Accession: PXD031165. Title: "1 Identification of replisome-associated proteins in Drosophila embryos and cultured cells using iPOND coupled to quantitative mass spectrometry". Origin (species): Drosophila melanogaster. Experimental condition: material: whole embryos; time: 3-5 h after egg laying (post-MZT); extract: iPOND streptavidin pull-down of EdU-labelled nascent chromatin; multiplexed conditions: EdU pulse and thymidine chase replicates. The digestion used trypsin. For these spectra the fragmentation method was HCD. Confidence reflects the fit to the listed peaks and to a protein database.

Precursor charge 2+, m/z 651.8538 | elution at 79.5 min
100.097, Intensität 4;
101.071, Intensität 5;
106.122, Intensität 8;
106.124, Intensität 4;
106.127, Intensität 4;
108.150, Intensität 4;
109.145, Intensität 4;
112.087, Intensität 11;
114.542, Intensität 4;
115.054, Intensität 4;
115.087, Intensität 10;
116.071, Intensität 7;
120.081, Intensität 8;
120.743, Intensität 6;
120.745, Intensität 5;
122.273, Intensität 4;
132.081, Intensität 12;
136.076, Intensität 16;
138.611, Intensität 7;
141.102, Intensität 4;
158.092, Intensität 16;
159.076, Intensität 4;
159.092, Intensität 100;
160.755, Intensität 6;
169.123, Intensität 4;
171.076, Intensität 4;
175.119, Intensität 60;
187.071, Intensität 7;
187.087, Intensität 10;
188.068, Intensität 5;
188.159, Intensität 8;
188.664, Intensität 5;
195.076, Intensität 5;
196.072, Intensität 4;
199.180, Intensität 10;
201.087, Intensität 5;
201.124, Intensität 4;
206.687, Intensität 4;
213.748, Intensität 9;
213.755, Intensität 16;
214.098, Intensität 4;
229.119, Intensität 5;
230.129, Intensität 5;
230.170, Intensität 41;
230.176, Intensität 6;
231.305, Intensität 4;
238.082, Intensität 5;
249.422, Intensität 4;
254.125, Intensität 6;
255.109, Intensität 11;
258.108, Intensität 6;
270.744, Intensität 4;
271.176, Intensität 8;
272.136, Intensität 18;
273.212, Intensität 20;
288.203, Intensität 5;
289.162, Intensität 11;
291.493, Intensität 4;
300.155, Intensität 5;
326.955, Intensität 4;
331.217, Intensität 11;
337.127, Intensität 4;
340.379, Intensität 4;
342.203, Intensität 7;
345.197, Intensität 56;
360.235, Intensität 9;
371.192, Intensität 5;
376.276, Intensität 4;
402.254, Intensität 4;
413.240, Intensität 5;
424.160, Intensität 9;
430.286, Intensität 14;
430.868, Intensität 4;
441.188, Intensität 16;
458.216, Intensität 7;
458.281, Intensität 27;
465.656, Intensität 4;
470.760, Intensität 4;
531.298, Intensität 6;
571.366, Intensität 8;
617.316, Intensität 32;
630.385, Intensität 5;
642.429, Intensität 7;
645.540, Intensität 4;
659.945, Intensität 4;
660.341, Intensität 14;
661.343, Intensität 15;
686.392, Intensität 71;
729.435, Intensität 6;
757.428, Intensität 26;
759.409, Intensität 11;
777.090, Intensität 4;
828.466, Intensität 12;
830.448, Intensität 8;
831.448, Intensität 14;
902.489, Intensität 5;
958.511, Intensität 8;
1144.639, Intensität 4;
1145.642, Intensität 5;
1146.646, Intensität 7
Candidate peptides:
1) [TMT6plex]-DLIDAAWNR | 99%
Modifications: a TMT 6/10/11-plex tag on the N-terminus
Elemental formula: C55[13C]4H92N15[15N]O17
Backbone bonds with an ion: 8 of 8
Protein match: Putative rRNA methyltransferase (dSpb1, Q9VXK5)
Neutral mass: 1301.693 Da
Order taken from the database: none
Peaks accounted for:
  112.087 R-NH3 immonium
  158.092 y1-NH3
  159.076 DA-CO internal
  159.092 W immonium
  175.119 y1
  187.071 DA internal
  201.124 ID-CO internal
  229.119 ID internal
  230.170 whole tag
  258.108 DAA internal
  272.136 y2-NH3
  289.162 y2
  300.155 IDA internal
  342.203 LID internal
  345.197 b1
  371.192 IDAA internal
  413.240 LIDA internal
  430.286 a2
  458.216 y3-NH3
  458.281 b2
  571.366 b3
  617.316 y5
  686.392 b4
  729.435 a5
  757.428 b5
  828.466 b6
  958.511 y8